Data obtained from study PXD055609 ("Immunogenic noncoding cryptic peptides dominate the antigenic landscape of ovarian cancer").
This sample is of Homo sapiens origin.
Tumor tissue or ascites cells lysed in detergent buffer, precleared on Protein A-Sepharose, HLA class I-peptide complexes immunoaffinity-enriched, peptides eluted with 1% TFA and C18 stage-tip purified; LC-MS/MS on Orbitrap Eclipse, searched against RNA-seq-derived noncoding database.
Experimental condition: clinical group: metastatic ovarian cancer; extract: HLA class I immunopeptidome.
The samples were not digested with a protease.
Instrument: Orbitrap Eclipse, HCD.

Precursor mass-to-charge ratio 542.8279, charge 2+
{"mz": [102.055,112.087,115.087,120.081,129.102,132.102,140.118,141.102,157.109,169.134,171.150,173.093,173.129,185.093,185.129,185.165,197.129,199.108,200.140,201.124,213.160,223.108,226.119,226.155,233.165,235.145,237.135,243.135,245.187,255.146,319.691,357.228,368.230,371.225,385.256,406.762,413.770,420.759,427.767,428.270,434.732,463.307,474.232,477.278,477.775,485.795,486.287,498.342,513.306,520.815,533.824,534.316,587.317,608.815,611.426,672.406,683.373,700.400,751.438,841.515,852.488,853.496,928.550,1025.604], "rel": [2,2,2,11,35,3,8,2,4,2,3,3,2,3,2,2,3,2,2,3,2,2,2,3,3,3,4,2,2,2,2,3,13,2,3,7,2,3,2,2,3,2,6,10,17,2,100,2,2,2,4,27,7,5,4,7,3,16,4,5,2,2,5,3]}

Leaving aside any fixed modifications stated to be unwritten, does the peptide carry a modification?
No, none.

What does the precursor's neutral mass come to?
Taking the proton mass 1.00728 off the m/z and then multiplying by 2 gives 1083.641 Da.

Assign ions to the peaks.
132.102 -> y(1) +L, 385.256 -> y(3) +PR, 498.342 -> y(4) +I, 611.426 -> y(5) +L, 841.515 -> y(7) +TE, 928.550 -> y(8) +S, 474.232 -> b(4), 587.317 -> b(5) +L, 700.400 -> b(6) +I, 477.278 -> b(8)(2+) +PR, 368.230 -> y(3)-NH3, 683.373 -> b(6)-NH3, 672.406 -> a(6), 533.824 -> precursor-H2O(2+), 534.316 -> precursor-NH3(2+), 102.055 -> Imm-E, 112.087 -> Imm-R-NH3

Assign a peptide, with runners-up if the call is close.
1) RSTELIPRL, very high, 99%